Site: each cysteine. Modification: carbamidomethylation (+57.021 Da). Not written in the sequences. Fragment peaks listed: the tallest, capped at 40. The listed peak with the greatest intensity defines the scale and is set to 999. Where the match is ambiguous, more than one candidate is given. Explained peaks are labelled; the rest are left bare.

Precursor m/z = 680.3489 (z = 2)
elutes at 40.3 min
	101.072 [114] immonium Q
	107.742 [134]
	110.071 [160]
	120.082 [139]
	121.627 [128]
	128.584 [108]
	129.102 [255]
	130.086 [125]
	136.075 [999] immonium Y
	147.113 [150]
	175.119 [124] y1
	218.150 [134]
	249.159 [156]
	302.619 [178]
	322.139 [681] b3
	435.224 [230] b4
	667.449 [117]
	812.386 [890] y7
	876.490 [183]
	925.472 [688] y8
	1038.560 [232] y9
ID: SAYIISAQTYSR
Confidence in the match: probable, 90%
Modified residues: none; Molecular formula: C60H94N16O20; Monoisotopic mass: 1358.6830 Da; Bond coverage: 4 of 11; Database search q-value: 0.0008; From protein: Adenylosuccinate lyase (ASPBRDRAFT_406223, A0A1L9UXE2); Species: Aspergillus brasiliensis; Measured neutral mass: 1358.683 Da

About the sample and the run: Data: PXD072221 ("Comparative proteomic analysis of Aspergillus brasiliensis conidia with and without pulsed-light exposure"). The sample derives from Aspergillus brasiliensis CBS 101740. The sample: strain: CBS 101740; material: conidia; treatment: pulsed light; dose: 1.24 J/cm2. Enzyme used for proteolysis: trypsin. For these measurements the instrument was Q Exactive HF.